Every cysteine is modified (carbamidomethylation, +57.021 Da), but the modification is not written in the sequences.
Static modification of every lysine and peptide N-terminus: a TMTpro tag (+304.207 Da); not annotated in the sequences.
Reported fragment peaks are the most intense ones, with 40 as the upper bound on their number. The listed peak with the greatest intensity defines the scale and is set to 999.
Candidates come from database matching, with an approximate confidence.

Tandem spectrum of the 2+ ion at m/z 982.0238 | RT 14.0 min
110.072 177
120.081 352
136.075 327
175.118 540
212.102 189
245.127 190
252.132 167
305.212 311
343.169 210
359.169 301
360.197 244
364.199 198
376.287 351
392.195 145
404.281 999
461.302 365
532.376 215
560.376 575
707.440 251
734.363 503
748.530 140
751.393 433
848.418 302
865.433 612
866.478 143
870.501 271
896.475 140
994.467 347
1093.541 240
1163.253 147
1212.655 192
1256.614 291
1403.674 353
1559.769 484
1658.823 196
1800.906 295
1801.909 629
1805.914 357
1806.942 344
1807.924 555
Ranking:
#1 VGVFYVENPFFGQR | almost certain, 99%
Explained intensity: 73%
Protein match: Protein-arginine deiminase type-2 (PADI2, Q9Y2J8)
Location: 212-225
Taxon: Homo sapiens
Residues the ladder does not order: P9-F11, G12-Q13
Annotation: y1 (175.118), y3 (360.197), y6 (751.393), y7 (865.433), y8 (994.467), y9 (1093.541), y10 (1256.614), y11 (1403.674), y13 (1559.769), b1 (404.281), b2 (461.302), b3 (560.376), b4 (707.440), b5 (870.501), b8 (1212.655), y3-NH3 (343.169), y6-NH3 (734.363), y7-NH3 (848.418), a1 (376.287), a3 (532.376), int(NP) (212.102), int(PF) (245.127), int(NPF) (359.169), int(PFF) (392.195), Imm-F (120.081), Imm-Y (136.075), cleaved tag (305.212)

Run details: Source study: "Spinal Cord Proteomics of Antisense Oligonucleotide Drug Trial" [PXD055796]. organism=Homo sapiens. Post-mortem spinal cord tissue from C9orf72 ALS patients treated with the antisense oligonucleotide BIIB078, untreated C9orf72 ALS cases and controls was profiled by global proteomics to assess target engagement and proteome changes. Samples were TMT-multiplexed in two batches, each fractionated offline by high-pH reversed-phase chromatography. The sample: run type: fraction series; material: spinal cord tissue; extract: high-pH reversed-phase peptide fraction; fraction: 28. The proteins underwent trypsin digestion. Tandem mass spectra were obtained on Orbitrap Astral by means of HCD fragmentation.